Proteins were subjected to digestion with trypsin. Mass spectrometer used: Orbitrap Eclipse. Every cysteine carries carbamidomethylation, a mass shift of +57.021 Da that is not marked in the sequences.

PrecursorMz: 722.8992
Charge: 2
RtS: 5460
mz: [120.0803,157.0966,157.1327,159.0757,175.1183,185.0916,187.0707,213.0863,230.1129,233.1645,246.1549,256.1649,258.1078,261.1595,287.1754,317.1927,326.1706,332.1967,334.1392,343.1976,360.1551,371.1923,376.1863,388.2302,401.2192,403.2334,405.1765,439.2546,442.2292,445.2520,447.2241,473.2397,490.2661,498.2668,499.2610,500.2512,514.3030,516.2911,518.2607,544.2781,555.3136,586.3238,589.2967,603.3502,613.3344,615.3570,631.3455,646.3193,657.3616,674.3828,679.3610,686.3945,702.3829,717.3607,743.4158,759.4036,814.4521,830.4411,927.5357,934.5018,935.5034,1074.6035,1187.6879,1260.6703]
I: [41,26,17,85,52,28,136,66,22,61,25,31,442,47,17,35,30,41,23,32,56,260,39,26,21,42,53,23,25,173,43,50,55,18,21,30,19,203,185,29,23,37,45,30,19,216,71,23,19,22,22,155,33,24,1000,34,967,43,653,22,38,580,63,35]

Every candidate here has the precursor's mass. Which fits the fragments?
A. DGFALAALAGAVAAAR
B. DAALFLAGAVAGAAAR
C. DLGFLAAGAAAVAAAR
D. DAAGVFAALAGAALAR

Candidate B: DAALFLAGAVAGAAAR. Count the b and y ions that match: 9 for A, 21 for B, 4 for C and 5 for D.

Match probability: 0.99
Annotation: Imm-F = 120.0803, a2 = 159.0757, y1 = 175.1183, b2 = 187.0707, a3 = 230.1129, int. LF-CO = 233.1645, y2 = 246.1549, int. AAL = 256.1649, b3 = 258.1078, int. LF = 261.1595, y3 = 317.1927, int. ALF = 332.1967, a4 = 343.1976, b4 = 371.1923, y4 = 388.2302, int. AALF = 403.2334, y5 = 445.2520, a5 = 490.2661, y6-NH3 = 499.2610, b5-H2O = 500.2512, y6 = 516.2911, b5 = 518.2607, a6 = 603.3502, b6-H2O = 613.3344, y7 = 615.3570, b6 = 631.3455, a7 = 674.3828, y8 = 686.3945, b7 = 702.3829, y9 = 743.4158, b8 = 759.4036, y10 = 814.4521, b9 = 830.4411, y11 = 927.5357, y12 = 1074.6035, y13 = 1187.6879